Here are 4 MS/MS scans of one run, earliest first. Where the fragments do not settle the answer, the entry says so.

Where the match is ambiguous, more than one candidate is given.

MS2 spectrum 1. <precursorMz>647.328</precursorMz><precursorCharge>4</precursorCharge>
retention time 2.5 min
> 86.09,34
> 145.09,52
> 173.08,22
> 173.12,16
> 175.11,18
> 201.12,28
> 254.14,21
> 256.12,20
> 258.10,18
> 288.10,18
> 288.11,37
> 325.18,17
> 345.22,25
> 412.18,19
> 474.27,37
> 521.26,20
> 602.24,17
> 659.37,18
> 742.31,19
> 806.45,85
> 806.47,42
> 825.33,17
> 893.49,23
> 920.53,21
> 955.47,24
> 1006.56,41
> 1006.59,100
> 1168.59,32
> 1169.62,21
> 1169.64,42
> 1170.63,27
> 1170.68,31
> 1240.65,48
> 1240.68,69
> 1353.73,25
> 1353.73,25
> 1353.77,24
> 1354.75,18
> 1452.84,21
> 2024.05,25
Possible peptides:
- TADAAGDGTTTATVLAYSIFK[+57.0215]EGLR - toss-up
Explained peaks:
b3+	288.11
y3+	345.22
b5-H2O+	412.18
y4+	474.27
b7+	602.24
y5+	659.37
b9-H2O+	742.31
y6+	806.45
y8+	1006.56
y9+	1169.64
y9+ isotope	1170.63
y10+	1240.68
y11+	1353.77
y11+ isotope	1354.75
y12+	1452.84

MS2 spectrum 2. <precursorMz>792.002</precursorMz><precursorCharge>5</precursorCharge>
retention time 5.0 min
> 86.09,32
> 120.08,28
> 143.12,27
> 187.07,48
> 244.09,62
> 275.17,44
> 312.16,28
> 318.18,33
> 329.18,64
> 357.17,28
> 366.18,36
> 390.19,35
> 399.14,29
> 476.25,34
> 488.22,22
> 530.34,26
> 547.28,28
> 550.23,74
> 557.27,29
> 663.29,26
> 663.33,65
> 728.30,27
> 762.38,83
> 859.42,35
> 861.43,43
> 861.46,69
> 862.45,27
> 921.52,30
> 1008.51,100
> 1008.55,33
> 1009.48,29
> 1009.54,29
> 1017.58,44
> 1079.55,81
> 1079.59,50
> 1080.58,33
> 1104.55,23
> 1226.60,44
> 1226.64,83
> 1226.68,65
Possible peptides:
- N[+0.9840]GSITSVQAVYVPADDLTDPAPASVFAHLDATTVLNRK as its M+1 isotope - toss-up
Explained peaks:
imm. F	120.08
y4+	530.34
b9+	859.42
y9+	1017.58
b11-NH3+	1104.55
y23++	1226.64

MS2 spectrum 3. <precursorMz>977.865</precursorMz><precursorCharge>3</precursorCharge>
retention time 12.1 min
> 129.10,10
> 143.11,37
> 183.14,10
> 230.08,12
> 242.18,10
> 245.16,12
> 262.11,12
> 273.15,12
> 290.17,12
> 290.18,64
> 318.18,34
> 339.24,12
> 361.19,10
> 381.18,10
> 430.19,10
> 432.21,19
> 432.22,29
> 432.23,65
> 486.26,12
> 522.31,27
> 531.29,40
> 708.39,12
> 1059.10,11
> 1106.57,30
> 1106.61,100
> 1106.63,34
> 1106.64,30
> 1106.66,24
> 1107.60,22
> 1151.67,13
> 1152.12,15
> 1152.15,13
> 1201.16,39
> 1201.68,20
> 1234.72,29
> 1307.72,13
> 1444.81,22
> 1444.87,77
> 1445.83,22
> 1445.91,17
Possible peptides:
- [+57.0215]-IFNVVGESIDNLEPLKPSLTWPIHR - long shot
Explained peaks:
internal DN	230.08
a2+	290.18
b2+	318.18
internal PLK	339.24
internal FNV	361.19
internal SIDN	430.19
b3+	432.22
y4+	522.31
b4+	531.29
y5+	708.39
y9+	1106.61
y21++	1201.16
y21++ isotope	1201.68
y10+	1234.72
y23++	1307.72
y12+	1444.87

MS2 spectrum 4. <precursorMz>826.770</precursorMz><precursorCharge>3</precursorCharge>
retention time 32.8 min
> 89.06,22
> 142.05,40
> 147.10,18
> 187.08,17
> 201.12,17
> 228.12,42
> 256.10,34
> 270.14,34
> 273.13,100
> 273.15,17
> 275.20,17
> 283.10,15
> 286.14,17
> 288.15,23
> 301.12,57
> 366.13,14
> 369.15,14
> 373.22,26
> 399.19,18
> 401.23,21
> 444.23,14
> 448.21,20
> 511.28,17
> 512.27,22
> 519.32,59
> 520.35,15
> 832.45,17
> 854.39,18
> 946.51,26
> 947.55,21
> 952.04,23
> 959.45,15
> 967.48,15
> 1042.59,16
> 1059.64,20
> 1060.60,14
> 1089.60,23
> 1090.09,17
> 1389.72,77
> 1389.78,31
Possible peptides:
- [+57.0215]-GWFQSSLLLGC[+57.0215]ILNNQAPFKK - long shot
- [+57.0215]-GWFQSSLLIGC[+57.0215]ILNNQAPFKK - long shot
The I/L forms fit the peaks equally well.
Explained peaks for the first candidate:
internal SL	201.12
a2+	273.13
y2+	275.20
internal SSL	288.15
b2+	301.12
internal PFK	373.22
internal SSLL	401.23
internal LLGC[+57.0215]	444.23
b3+	448.21
y4+	519.32
y7+	832.45
y8+	946.51
y17++	952.04
b8-NH3+	959.45
y9-NH3+	1042.59
b9+	1089.60
y12+	1389.72

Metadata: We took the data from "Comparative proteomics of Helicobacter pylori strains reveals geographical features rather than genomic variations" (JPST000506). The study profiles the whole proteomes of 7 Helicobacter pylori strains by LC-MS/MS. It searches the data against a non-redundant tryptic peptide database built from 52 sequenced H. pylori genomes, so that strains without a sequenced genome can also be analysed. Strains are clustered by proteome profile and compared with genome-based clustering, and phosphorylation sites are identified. Sample conditions: organism: Helicobacter pylori. Digestion was done with trypsin.